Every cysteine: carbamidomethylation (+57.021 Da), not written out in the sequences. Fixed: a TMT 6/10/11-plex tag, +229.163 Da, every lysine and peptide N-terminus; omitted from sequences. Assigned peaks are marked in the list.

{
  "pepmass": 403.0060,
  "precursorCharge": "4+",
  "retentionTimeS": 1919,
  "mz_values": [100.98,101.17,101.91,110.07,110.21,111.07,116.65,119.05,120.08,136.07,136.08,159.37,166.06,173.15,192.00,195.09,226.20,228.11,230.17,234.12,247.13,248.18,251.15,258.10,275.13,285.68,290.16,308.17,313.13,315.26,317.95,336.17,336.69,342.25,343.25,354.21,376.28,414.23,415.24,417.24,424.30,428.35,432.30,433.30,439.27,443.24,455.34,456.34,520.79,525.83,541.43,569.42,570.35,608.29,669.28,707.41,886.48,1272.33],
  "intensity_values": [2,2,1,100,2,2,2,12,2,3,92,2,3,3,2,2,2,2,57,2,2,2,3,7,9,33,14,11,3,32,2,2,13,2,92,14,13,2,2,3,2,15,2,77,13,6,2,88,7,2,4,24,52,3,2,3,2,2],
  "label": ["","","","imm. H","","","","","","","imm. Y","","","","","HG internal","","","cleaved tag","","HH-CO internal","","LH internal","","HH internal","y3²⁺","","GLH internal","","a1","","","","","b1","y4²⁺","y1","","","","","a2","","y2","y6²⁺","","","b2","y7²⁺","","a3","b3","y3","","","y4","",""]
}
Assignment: LLLYGLHHGK (99%)
Modifications: only the fixed ones; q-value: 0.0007; Protein: Tenascin-X (TNXB, P22105); Protein's organism: Homo sapiens

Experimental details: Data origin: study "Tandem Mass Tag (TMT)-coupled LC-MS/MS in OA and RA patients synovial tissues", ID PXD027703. Species of origin: Homo sapiens. Sample details: run type: fraction series; material: synovial tissue; mixed groups: rheumatoid arthritis pools and osteoarthritis pools; extract: high pH reversed-phase peptide fraction. Protease for the digest: trypsin. Acquired on Q Exactive with HCD.